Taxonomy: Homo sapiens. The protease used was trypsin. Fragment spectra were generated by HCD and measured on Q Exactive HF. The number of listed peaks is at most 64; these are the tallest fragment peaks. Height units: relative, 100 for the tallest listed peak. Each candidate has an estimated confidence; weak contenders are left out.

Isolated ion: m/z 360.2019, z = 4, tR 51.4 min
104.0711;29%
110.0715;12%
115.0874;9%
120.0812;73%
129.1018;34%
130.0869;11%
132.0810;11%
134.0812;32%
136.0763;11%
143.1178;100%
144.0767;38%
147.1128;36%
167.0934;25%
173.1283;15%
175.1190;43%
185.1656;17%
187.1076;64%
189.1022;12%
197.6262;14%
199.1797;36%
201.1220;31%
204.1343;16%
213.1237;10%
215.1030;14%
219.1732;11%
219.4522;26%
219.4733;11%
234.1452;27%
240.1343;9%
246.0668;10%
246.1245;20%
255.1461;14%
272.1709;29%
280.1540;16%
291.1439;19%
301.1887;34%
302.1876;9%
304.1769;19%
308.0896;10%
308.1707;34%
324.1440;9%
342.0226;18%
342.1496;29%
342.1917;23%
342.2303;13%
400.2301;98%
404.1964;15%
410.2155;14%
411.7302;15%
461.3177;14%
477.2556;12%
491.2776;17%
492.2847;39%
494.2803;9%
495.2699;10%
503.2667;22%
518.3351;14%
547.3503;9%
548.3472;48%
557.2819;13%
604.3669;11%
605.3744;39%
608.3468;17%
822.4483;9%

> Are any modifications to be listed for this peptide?
Yes. On the peptide: oxidation on M3 and carbamidomethylation on H9.

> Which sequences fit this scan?
KQM(ox)VIDVLH(cam)PGK
Certainty: 90%

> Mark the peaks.
110.0715 (immonium H), 129.1018 (y1-H2O), 130.0869 (y1-NH3), 147.1128 (y1), 187.1076 (y2-NH3), 204.1343 (y2), 240.1343 (b2-NH3), 301.1887 (y3), 404.1964 (b3), 411.7302 (y7++), 477.2556 (y4-H2O), 495.2699 (y4), 503.2667 (b4), 608.3468 (y5), 822.4483 (y7)

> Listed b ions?
b3 and b4.